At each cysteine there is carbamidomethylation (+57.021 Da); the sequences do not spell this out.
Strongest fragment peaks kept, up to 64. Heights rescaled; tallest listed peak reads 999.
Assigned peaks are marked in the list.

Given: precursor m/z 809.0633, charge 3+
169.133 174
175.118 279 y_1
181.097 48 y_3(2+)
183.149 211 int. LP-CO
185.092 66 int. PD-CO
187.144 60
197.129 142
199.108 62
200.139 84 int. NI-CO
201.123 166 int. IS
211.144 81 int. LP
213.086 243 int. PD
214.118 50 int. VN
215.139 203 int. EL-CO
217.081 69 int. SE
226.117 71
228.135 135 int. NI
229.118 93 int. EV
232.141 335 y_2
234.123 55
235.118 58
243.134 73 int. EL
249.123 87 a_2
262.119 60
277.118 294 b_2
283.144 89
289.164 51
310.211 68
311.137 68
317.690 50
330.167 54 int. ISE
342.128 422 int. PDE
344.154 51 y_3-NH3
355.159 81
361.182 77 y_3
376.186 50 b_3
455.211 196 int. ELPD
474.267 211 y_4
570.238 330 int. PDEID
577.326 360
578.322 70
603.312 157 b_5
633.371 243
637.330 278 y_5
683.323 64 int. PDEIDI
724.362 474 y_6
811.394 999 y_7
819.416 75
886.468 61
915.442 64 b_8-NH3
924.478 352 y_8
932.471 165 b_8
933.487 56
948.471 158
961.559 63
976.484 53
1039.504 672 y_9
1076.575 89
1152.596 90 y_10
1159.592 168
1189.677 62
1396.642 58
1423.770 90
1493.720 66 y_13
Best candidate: FEVNISELPDEIDISSYIEGR
ID confidence: 99%
Modifications: none
Theoretical neutral mass: 2424.1697 Da
Error: -0.7 ppm
Matched intensity: 73%
From protein: RNA helicase (DPMN_152144, A0A9D4J747)
Order taken from the database: F1-E2, N4-I5, S6-L8, P9-E11

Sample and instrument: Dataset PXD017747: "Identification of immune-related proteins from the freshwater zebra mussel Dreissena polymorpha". The sample was sourced from Dreissena polymorpha. Digestion: trypsin. The instrument was Q Exactive HF.